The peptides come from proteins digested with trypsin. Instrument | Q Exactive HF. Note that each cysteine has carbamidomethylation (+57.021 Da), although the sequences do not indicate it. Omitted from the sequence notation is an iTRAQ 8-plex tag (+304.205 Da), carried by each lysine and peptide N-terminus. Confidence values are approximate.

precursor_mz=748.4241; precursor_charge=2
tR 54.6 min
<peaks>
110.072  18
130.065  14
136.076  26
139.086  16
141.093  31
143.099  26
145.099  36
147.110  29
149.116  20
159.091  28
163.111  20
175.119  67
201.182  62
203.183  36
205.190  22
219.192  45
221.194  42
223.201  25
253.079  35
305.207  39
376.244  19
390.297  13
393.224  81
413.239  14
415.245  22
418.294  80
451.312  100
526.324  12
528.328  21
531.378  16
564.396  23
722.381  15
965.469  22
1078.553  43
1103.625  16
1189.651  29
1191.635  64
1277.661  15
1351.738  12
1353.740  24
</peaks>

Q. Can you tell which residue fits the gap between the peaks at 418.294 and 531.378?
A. Delta = 113.084; match: leucine or isoleucine (L/I) (residue mass 113.084).

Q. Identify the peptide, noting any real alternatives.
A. LLNETLDAFR
Match confidence: confident, 99%

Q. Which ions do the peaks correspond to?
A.
y3	393.22
b1	418.29
y1	175.12
y9	1078.55
y8	965.47
b7	1103.63
b2	531.38
y6	722.38
a1	390.30

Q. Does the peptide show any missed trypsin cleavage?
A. Missed sites: 0.